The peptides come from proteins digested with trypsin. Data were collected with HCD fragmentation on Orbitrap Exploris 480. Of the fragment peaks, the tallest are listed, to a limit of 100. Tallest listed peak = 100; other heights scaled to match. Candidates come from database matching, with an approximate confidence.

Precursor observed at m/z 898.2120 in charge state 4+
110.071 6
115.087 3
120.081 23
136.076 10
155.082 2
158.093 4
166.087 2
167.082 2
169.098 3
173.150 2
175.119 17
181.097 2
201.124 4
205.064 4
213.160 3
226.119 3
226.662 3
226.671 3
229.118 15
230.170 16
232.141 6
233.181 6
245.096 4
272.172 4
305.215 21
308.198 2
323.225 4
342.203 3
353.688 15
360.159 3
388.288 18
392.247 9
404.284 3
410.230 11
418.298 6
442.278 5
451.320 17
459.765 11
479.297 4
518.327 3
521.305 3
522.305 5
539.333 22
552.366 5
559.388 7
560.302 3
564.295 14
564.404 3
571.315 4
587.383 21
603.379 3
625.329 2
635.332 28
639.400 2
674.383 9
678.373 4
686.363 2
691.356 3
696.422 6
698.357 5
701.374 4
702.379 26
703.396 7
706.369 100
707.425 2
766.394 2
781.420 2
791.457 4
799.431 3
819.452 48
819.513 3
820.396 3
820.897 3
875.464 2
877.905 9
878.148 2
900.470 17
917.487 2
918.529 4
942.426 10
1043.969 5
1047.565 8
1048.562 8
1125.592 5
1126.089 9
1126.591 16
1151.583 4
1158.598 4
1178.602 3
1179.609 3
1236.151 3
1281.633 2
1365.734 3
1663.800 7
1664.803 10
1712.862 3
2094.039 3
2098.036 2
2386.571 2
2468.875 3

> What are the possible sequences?
(tmtpro)-SGDAAIVEMVPGK(tmtpro)PM(ox)CVESFSQYPPLGR
Match confidence: highly likely, 90%
Runners-up: (tmtpro)-SGDAAIVEM(ox)VPGK(tmtpro)PMCVESFSQYPPLGR - less likely, 5%
The site of the modification is ambiguous.

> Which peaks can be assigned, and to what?
706.369 (b(5)), 819.452 (b(6)), 635.332 (b(4)), 120.081 (Imm-F), 539.333 (y(5)), 587.383 (internal PGK(tmtpro)), 305.215 (cleaved tag), 175.119 (y(1)), 229.118 (internal VE), 564.295 (b(3)), 136.076 (Imm-Y), 392.247 (b(1)), 1048.562 (b(8) isotope), 1047.565 (b(8)), 232.141 (y(2)), 442.278 (y(4)), 522.305 (y(5)-NH3), 245.096 (internal PM(ox)), 201.124 (internal VE-CO), 678.373 (a(5)), 1151.583 (y(10)), 791.457 (a(6)), 158.093 (y(1)-NH3), 918.529 (b(7)), 213.160 (internal IV), 360.159 (internal VEM), 342.203 (internal IVE), 1179.609 (b(9) isotope), 1178.602 (b(9)), 155.082 (internal PG), 917.487 (y(8)), 308.198 (internal PPL)

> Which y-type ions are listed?
y1, y2, y4, y5, y8 and y10.

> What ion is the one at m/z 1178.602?
m/z 1178.602, ion b(9), the first 9 residues (SGDAAIVEM), charge 1+.

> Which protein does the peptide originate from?
Elongation factor 1-alpha 2 (EEF1A2, Q05639), residues 396 to 423.